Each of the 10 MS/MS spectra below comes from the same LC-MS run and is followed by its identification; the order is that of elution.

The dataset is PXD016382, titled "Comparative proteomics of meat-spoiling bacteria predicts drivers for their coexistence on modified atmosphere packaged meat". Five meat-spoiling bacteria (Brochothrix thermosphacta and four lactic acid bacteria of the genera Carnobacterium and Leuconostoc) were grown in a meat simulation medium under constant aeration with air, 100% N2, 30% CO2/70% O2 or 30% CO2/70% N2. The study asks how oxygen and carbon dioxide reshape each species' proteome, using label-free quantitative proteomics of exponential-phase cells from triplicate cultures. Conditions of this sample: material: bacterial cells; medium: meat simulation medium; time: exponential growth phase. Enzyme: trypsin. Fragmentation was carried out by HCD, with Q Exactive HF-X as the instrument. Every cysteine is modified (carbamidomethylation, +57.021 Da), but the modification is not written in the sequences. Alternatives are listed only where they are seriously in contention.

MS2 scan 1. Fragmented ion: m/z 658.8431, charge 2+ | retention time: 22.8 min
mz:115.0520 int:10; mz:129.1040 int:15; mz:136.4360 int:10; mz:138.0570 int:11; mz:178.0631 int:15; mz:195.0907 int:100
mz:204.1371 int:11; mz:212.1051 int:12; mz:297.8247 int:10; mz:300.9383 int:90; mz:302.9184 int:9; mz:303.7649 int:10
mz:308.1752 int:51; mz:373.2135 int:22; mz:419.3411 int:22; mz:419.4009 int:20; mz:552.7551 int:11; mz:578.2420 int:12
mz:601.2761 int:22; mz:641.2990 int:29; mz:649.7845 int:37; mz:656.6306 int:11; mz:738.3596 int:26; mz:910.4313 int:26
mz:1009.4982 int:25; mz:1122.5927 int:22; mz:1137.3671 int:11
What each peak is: y3 373.21; y8 910.43; y9 1009.50; y10 1122.59; b2 195.09; b3 308.18; y1-H2O 129.10
Best match: GHLVSSPEHPEK - 0.90
PTMs: none
Order not fixed by the main ion series: G1-H2, S5-H9, P10-K12

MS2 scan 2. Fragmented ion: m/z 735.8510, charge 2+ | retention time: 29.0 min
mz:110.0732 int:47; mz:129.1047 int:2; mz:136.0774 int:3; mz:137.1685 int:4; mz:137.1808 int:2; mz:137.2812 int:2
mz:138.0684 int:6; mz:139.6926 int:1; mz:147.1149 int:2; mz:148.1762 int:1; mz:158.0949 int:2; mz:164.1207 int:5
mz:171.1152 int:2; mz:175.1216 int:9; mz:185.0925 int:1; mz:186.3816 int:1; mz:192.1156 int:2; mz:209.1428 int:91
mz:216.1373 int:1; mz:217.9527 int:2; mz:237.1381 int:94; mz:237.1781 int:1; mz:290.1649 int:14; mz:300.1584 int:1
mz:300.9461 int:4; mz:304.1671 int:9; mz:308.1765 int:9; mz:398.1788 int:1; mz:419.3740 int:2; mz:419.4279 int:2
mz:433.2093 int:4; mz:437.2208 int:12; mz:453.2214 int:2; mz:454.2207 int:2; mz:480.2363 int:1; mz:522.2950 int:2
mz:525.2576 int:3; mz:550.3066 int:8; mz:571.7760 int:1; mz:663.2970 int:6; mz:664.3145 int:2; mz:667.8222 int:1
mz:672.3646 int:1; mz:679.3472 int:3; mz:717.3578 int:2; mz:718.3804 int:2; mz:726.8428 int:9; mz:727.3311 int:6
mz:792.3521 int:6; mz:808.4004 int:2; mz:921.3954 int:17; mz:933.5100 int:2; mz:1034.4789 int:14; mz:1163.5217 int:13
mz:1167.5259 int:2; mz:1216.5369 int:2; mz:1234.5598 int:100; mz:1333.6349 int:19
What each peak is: y1 175.12; y2 304.17; y3 433.21; y5 663.30; y6 792.35; y7 921.40; y8 1034.48; y9 1163.52; y10 1234.56; y11 1333.63; b2 237.14; b3 308.18; b4 437.22; b5 550.31; b6 679.35; b7 808.40; b10 1167.53; y1-NH3 158.09; y10-H2O 1216.54; b3-H2O 290.16; a2 209.14; precursor-H2O^2+ 726.84; precursor-NH3^2+ 727.33; VA internal 171.12; VAE internal 300.16; imm. H 110.07
Best match: HVAEIEETEEER - 0.99
PTMs: none
Order not fixed by the main ion series: T8-E9

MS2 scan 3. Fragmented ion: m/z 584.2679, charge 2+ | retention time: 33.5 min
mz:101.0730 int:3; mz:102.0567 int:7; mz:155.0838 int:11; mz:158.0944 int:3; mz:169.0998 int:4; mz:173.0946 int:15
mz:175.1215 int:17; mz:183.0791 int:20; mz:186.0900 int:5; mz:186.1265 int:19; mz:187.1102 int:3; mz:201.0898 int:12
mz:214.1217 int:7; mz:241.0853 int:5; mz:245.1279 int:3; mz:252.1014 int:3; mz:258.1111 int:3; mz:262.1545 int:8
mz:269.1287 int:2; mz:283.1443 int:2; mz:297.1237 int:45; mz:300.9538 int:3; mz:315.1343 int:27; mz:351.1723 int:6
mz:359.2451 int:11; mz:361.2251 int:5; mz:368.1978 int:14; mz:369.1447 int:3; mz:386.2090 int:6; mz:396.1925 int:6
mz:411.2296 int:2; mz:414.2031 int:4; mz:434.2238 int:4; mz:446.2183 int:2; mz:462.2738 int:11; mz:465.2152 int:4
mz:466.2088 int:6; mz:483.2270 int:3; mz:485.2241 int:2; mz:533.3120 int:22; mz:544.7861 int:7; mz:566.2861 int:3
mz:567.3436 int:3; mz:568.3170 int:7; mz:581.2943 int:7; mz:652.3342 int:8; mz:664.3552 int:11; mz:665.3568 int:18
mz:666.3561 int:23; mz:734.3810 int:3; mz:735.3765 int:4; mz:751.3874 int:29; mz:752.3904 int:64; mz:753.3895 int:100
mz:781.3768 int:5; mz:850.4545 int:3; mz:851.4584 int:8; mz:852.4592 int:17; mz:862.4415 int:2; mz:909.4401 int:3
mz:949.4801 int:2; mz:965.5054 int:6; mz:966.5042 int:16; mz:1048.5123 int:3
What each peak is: y1 175.12; y3 434.22; y4 581.29; y5 652.33; y6 781.38; y7 909.44; y1-NH3 158.09; y7-H2O^2+ 446.22; b2-H2O 241.09; b3-H2O 369.14; a1 102.06; imm. Q 101.07
Best match: EEQEAFMQR - 0.90
PTMs: none
Organism: Carnobacterium divergens
Order not fixed by the main ion series: M7-Q8

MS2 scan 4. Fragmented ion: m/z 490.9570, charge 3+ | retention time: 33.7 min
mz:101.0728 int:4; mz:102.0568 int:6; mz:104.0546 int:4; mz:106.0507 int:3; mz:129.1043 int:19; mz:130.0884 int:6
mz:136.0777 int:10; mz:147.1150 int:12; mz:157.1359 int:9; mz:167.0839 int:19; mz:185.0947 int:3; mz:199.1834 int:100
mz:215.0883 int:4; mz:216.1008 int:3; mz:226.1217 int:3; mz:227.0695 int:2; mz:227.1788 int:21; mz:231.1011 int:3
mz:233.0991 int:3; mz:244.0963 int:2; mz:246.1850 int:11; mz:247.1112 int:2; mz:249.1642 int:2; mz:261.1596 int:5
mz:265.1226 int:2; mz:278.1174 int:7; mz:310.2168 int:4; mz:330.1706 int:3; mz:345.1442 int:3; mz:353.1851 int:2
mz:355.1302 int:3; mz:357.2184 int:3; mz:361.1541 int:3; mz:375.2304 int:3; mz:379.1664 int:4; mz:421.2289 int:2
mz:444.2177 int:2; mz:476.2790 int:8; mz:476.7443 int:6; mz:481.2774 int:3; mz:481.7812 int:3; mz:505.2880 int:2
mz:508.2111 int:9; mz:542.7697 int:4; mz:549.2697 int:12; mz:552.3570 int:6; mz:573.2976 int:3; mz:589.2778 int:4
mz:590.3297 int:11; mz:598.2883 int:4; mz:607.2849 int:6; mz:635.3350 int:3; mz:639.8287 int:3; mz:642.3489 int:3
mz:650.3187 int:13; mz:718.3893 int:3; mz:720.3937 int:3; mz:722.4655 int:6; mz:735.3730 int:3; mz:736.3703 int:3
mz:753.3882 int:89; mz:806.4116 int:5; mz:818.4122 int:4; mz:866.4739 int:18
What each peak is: y1 147.12; y7 549.27; y8 650.32; y10 806.41; b5 552.36; b7 722.47; y1-H2O 129.10; y1-NH3 130.09; b2-NH3 226.12
Best match: NKPIVIGVTGGSGSGK - 0.90
PTMs: none
Order not fixed by the main ion series: N1-V5, G10-G15

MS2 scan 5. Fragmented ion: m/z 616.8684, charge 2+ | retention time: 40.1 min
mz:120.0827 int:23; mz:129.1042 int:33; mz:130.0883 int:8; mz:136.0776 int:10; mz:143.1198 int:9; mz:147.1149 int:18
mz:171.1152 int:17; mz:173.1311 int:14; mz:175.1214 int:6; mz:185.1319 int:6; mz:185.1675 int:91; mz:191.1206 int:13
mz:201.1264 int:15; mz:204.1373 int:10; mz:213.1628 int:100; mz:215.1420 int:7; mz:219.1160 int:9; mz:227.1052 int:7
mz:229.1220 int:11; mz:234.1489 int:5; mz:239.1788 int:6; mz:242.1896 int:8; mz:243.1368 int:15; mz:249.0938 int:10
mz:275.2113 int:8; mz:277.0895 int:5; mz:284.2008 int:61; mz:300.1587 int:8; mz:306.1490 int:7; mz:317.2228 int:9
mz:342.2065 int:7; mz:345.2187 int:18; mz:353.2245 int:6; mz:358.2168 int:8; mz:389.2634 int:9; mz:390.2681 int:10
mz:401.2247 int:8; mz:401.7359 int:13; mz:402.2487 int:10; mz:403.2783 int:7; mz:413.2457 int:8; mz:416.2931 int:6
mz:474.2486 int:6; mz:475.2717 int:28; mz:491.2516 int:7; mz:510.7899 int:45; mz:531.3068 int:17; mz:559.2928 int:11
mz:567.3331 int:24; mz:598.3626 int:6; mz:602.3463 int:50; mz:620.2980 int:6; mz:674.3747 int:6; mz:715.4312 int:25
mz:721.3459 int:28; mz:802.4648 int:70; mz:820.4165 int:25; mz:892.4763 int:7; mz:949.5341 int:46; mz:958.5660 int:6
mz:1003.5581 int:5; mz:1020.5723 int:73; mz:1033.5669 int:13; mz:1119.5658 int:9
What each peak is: y1 147.11; y4 531.31; y5 602.35; y6 715.43; y6^2+ 358.22; y7 802.46; y7^2+ 401.74; y8 949.53; y8^2+ 475.27; y9 1020.57; y9^2+ 510.79; y10^2+ 567.33; b2 213.16; b3 284.20; y1-H2O 129.10; y1-NH3 130.09; a2 185.17; SI-CO internal 173.13; LA internal 185.13; AF-CO internal 191.12; SI internal 201.13; AF internal 219.12; AFS internal 306.15; imm. F 120.08
Best match: VLAFSIANNRK - 0.99
PTMs: none
Organism: Carnobacterium divergens
Order not fixed by the main ion series: N8-R10
Likely also present: LGLEVTEDQTK (2+), giving b2 171.12; b4 413.25; y4 491.25; y5 620.30; y6 721.35; y7 820.42; y10 1119.57

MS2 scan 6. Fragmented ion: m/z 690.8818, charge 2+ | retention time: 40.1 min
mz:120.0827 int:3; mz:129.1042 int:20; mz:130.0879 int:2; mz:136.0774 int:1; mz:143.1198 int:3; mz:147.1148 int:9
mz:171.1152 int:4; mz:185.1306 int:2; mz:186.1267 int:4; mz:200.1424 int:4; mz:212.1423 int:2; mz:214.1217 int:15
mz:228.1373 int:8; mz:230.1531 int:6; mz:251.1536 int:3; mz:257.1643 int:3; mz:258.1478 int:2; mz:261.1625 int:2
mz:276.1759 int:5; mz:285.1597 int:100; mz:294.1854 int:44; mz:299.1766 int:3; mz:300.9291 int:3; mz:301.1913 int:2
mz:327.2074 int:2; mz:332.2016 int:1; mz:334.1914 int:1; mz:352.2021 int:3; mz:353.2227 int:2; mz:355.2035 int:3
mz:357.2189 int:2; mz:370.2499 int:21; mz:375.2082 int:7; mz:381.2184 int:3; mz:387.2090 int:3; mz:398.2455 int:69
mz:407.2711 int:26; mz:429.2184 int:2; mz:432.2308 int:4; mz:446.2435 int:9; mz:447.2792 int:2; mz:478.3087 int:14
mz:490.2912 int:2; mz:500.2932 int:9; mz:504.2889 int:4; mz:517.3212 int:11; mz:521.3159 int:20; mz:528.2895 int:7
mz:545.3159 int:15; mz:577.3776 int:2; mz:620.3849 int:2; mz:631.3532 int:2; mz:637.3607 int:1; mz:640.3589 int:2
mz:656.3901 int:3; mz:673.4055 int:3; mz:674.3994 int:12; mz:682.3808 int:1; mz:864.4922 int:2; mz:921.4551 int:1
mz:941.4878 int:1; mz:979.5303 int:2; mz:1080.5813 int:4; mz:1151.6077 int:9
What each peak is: y1 147.11; y4 490.29; y5 637.36; y7 864.49; y8 979.53; y9 1080.58; y10 1151.61; y11^2+ 640.36; b2 230.15; b3 301.19; y1-H2O 129.10; y1-NH3 130.09; y2-H2O 258.15; y11-H2O^2+ 631.35; b2-H2O 212.14; imm. F 120.08
Best match: TKATDINFTIEK - 0.90
PTMs: none
Order not fixed by the main ion series: I6-N7, T9-E11

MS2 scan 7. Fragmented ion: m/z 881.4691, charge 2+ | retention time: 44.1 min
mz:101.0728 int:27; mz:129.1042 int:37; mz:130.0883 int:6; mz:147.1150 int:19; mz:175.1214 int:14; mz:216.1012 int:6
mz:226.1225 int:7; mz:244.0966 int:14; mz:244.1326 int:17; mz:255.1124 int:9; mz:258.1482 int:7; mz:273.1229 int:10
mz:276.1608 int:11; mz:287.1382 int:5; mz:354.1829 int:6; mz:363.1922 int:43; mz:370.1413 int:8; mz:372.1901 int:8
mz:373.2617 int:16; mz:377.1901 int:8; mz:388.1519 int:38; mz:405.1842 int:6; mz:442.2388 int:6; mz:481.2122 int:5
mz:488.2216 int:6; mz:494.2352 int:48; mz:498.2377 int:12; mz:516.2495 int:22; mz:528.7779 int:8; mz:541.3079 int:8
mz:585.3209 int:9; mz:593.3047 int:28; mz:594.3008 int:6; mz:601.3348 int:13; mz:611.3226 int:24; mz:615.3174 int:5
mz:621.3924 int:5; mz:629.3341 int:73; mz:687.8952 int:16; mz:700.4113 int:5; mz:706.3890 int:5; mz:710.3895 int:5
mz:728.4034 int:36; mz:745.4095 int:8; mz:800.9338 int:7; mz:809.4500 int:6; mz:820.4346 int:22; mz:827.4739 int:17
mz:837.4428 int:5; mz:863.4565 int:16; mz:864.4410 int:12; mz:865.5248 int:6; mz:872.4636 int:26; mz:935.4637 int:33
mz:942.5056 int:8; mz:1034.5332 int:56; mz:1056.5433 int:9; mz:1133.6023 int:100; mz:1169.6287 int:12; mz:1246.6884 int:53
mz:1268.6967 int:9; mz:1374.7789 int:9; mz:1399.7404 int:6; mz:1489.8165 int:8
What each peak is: y1 147.12; y2 276.16; y3 363.19; y4 494.24; y5 593.30; y6 706.39; y7 820.43; y8 935.46; y9 1034.53; y10 1133.60; y11 1246.69; y12 1374.78; y12^2+ 687.90; y13 1489.82; y13^2+ 745.41; b3 273.12; b4 388.15; b5 516.25; b6 629.33; b7 728.40; b8 827.47; b9 942.51; b10 1056.54; b10^2+ 528.78; b11 1169.63; b11^2+ 585.32; b12 1268.70; b13 1399.74; y1-H2O 129.10; y1-NH3 130.09; y2-H2O 258.15; y14-NH3^2+ 800.93; b3-H2O 255.11; b4-H2O 370.14; b5-H2O 498.24; b6-H2O 611.32; b7-H2O 710.39; a6 601.33; a7 700.41; precursor-H2O^2+ 872.46; SQ internal 216.10; QD internal 244.10; DK internal 244.13; QDK internal 372.19; VDNI internal 442.24; imm. Q 101.07
Best match: GSQDKIVVDNIVMSEK - 0.99
PTMs: none
Organism: Carnobacterium divergens
Order not fixed by the main ion series: G1-Q3

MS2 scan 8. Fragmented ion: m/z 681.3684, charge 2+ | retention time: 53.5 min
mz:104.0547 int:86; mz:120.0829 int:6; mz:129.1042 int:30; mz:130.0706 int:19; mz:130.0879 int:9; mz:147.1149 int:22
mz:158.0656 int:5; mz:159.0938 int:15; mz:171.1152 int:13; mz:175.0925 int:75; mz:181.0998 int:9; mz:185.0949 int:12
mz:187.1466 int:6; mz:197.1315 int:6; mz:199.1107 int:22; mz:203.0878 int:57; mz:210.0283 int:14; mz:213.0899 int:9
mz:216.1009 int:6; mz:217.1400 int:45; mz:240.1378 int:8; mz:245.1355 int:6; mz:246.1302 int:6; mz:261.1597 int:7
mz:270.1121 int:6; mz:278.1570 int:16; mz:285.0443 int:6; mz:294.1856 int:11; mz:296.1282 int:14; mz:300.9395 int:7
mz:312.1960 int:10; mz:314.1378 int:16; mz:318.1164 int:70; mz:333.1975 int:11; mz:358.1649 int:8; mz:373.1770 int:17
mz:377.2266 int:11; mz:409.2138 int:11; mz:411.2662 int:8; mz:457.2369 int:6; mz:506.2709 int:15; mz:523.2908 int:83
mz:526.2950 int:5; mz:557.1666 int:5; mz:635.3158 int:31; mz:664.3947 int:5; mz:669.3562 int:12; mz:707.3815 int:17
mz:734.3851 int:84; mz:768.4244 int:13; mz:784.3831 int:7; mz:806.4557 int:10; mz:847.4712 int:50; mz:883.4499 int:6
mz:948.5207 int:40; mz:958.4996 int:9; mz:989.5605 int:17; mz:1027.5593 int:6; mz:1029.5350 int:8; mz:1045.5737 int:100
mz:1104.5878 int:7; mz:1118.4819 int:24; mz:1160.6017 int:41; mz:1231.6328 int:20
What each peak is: y1 147.11; y2 333.20; y5 664.39; y8 989.56; y9 1104.59; b3 373.18; b9 1029.54; y1-H2O 129.10; y1-NH3 130.09; b2-H2O 240.14; b9-H2O^2+ 506.27; imm. F 120.08; imm. W 159.09
Best match: KEDPIDFALWK - 0.90
PTMs: none
Organism: Carnobacterium divergens
Order not fixed by the main ion series: K1-E2, P4-D6, F7-L9
Likely also present: MADPTIVEEVMK (2+), giving b2 203.09; y2 278.16; b3 318.12; y3 377.23; y5 635.32; y6 734.39; y7 847.47; y8 948.52; y9 1045.57; y10 1160.60; y11 1231.63

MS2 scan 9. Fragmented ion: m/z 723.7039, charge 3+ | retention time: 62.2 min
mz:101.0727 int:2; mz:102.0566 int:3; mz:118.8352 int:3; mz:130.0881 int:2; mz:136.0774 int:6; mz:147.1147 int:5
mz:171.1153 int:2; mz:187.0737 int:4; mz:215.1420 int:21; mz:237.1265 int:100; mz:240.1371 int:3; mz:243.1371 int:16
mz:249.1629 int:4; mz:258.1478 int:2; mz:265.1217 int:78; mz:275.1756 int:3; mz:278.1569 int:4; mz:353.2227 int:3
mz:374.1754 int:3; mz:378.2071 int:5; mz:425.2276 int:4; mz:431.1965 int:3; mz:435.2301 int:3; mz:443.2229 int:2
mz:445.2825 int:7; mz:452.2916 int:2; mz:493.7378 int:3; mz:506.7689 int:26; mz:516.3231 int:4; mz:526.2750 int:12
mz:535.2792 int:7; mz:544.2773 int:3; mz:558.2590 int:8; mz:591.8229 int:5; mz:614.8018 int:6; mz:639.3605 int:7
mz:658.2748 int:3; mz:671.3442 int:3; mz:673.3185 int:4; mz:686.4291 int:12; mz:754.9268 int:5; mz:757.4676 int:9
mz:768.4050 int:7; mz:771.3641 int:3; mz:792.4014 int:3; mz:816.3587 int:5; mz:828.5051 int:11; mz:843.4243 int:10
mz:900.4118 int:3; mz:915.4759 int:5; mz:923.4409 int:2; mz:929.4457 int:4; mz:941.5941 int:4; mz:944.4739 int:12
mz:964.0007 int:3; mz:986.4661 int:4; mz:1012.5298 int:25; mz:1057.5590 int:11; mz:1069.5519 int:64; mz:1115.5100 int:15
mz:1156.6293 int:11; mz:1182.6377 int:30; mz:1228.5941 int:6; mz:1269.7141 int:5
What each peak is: y3 443.22; y5 673.32; y7 843.42; y8 944.47; y9 1057.56; y10 1156.63; y11 1269.71; y14^2+ 754.93; y18^2+ 964.00; b2 243.14; b9 900.41; a2 215.14; imm. E 102.06
Best match: IESTDDPAAIVLTGITEHMR - 0.90
PTMs: none
Order not fixed by the main ion series: I1-E2, S3-D6, P7-A9, G14-I15, T16-E17, H18-R20
Likely also present: TYIGPFEITFMK (2+), giving y1 147.11; b2 265.12; y2 278.16; b3 378.21; y3 425.23; b4 435.23; y4 526.28; y5 639.36; y6 768.41; y7 915.48; y8 1012.53; y9 1069.55; y10 1182.64

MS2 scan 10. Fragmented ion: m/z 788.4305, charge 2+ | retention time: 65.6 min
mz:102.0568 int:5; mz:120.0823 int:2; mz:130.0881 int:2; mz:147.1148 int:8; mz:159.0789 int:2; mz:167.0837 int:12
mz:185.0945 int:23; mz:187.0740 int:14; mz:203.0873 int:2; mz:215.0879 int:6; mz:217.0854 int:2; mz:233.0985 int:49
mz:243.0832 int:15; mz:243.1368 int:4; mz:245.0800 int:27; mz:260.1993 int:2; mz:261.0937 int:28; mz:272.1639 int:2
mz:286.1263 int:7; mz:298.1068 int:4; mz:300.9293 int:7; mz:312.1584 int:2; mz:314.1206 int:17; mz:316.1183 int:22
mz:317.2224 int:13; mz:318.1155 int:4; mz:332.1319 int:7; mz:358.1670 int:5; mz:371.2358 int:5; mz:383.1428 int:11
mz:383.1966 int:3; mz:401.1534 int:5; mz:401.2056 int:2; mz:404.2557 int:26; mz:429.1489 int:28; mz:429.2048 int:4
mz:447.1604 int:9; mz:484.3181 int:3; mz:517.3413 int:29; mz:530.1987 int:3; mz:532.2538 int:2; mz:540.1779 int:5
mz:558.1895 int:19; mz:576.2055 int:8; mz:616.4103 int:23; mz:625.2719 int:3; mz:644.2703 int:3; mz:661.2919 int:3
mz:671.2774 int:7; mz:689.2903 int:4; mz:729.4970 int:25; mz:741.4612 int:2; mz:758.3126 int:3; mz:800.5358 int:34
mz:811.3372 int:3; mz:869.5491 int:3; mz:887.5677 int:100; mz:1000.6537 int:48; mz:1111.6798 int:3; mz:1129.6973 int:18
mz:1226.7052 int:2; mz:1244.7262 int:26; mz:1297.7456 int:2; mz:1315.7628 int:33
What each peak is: y1 147.11; y2 260.20; y3 317.22; y4 404.26; y5 517.34; y6 616.41; y7 729.50; y8 800.54; y9 887.57; y10 1000.65; y11 1129.70; y12 1244.73; y13 1315.76; b2 261.09; b3 332.13; b4 447.16; b5 576.21; b6 689.29; y1-NH3 130.09; y9-H2O 869.55; y11-H2O 1111.68; y12-H2O 1226.71; y13-H2O 1297.75; b2-H2O 243.08; b3-H2O 314.12; b4-H2O 429.15; b5-H2O 558.19; b6-H2O 671.28; b7-H2O 758.31; a1 102.06; a2 233.10; a6 661.29; SA internal 159.08; AD internal 187.07; MA internal 203.09; DE-CO internal 217.09; EL internal 243.14; DE internal 245.08; LSA internal 272.16; ADE-H2O internal 298.11; ADE internal 316.12; MAD internal 318.12; DEL internal 358.17; SALV internal 371.24; ELSA internal 401.21; ADEL internal 429.20
Best match: EMADELSALVLSGLK - 0.99
PTMs: none
Order not fixed by the main ion series: E1-M2